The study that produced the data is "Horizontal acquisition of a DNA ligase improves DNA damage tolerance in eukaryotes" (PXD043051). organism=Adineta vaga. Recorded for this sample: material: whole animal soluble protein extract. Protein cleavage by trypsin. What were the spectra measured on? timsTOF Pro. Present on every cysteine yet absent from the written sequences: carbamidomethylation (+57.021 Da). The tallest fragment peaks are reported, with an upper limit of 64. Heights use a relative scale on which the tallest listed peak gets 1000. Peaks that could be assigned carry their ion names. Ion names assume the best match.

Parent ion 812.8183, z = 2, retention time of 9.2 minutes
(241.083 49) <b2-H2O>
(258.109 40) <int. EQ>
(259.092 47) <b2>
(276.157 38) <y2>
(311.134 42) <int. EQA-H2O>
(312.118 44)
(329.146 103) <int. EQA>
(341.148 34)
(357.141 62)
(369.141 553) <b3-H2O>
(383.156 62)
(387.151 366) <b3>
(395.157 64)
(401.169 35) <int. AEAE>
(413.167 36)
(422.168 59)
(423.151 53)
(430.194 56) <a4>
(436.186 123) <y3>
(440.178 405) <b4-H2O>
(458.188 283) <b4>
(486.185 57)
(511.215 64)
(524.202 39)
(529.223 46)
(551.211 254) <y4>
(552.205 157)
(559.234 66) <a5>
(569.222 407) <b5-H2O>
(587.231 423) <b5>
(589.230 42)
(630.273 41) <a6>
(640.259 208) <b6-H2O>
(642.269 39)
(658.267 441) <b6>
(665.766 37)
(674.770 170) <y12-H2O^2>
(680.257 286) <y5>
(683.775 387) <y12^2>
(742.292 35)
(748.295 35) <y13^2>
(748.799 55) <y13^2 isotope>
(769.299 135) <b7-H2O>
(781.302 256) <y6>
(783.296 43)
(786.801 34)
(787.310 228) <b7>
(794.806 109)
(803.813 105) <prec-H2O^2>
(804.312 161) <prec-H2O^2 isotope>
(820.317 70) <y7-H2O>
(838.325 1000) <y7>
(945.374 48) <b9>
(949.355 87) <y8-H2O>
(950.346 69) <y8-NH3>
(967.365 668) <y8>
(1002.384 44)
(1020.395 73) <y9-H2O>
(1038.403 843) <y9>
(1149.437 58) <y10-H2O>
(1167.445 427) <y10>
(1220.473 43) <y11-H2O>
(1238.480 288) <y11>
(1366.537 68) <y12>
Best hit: EEQAEAEGTEDCEK
Chance of being right: 99%
Next best: none
Mods: only the fixed ones
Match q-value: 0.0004